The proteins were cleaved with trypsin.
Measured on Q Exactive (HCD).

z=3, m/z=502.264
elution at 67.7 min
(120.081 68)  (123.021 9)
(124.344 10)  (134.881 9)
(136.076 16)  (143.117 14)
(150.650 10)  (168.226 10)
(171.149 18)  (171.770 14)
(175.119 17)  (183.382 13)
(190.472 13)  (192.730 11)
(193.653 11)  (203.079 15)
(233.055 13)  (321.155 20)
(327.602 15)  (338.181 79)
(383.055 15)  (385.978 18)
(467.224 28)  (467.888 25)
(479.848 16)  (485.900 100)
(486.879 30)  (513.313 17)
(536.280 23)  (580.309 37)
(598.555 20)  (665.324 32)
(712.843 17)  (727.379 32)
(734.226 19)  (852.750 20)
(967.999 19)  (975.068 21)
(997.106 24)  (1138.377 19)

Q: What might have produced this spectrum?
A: LADHVELFLEYR
P(correct): 0.99

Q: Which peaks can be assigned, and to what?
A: imm. F = 120.081, imm. Y = 136.076, y1 = 175.119, y2-NH3 = 321.155, y2 = 338.181, y3 = 467.224, b5 = 536.280, y4 = 580.309, b6 = 665.324, y5 = 727.379